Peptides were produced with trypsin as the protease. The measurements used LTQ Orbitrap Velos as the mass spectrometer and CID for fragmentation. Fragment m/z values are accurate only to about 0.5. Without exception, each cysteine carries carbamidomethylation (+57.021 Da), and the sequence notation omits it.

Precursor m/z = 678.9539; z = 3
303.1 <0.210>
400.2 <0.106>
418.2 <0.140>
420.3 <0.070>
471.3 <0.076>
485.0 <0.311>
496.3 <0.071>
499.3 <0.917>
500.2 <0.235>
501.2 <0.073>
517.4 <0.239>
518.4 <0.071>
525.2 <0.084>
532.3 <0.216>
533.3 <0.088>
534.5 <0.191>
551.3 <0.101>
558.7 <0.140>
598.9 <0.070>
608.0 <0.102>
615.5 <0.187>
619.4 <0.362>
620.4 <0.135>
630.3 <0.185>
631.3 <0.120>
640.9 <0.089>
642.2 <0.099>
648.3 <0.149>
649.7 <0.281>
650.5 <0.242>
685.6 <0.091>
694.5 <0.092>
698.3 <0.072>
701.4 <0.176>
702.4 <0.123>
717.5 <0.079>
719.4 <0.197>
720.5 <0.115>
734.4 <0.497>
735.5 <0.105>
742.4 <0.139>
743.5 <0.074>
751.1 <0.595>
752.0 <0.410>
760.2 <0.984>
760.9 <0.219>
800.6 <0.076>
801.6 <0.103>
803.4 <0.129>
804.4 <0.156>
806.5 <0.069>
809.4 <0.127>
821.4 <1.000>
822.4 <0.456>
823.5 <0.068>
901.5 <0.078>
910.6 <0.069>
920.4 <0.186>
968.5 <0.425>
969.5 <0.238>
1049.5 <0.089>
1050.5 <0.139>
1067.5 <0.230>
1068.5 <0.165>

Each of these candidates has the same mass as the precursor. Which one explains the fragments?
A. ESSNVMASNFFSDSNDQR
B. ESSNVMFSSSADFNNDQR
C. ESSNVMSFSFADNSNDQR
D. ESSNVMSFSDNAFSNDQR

Selected: A, ESSNVMASNFFSDSNDQR. A count of matched b and y ions gives 19 for A, 11 for B, 13 for C and 13 for D.

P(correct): 0.99
Peak labels: 303.1 = y2, 532.3 = y4, 619.4 = y5, 734.4 = y6, 821.4 = y7, 968.5 = y8, 485.0 = y8++, 615.5 = y10++, 694.5 = y12++, 760.2 = y13++, 517.4 = b5, 648.3 = b6, 719.4 = b7, 806.5 = b8, 920.4 = b9, 1067.5 = b10, 534.5 = b10++, 608.0 = b11++, 803.4 = y7-H2O, 804.4 = y7-NH3, 499.3 = b5-H2O, 630.3 = b6-H2O, 701.4 = b7-H2O, 1049.5 = b10-H2O, 598.9 = b11-H2O++, 400.2 = b4-H2O or y3-H2O, 418.2 = b4 or y3, 809.4 = y14++ or b15++, 518.4 = b5 isotope, 533.3 = y4 isotope, 620.4 = y5 isotope, 720.5 = b7 isotope, 735.5 = y6 isotope, 822.4 = y7 isotope, 969.5 = y8 isotope, 1068.5 = b10 isotope